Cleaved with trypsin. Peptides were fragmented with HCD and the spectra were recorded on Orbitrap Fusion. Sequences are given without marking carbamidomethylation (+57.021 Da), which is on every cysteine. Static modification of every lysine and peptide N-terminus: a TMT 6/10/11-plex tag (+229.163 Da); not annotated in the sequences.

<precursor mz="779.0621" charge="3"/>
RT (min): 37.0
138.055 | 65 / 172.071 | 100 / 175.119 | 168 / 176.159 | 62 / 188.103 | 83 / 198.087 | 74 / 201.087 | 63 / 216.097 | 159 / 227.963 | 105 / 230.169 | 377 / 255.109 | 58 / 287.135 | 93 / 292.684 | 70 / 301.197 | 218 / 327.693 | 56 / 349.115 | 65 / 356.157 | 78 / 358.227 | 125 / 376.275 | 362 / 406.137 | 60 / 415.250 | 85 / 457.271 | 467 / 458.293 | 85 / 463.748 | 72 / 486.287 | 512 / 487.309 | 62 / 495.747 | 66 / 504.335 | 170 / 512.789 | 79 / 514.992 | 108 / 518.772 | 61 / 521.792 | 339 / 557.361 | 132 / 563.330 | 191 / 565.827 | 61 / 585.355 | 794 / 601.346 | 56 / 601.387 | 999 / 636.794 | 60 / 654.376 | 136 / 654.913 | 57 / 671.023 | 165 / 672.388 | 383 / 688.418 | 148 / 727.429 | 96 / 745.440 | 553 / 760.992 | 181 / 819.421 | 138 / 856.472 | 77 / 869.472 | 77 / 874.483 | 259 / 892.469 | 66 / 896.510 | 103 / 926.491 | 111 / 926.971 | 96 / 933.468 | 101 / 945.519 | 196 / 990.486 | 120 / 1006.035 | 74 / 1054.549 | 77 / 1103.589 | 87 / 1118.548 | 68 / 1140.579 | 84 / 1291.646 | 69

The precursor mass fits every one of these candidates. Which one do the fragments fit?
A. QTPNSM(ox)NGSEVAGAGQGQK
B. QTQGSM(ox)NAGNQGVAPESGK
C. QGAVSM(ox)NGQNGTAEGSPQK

Option: C; peptide: QGAVSM(ox)NGQNGTAEGSPQK.

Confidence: 99%
What each peak is:
601.39: y_3
585.36: b_4
745.44: y_5
486.29: b_3
672.39: b_5
230.17: tag ion
376.28: y_1
874.48: y_6
301.20: y_3++
945.52: y_7
504.34: y_2
688.42: y_4
819.42: b_6
654.38: b_5-H2O
557.36: a_4
358.23: b_1
990.49: b_8
926.49: b_8-CH4SO
933.47: b_7
172.07: int NG
727.43: y_5-H2O
1103.59: y_9
415.25: b_2
458.29: a_3
856.47: y_6-H2O
869.47: b_7-CH4SO
1054.55: b_9-CH4SO
292.68: y_3-NH3++
1118.55: b_9
349.12: int SM(ox)N
201.09: int AE
487.31: y_2-NH3
406.14: int SM(ox)NG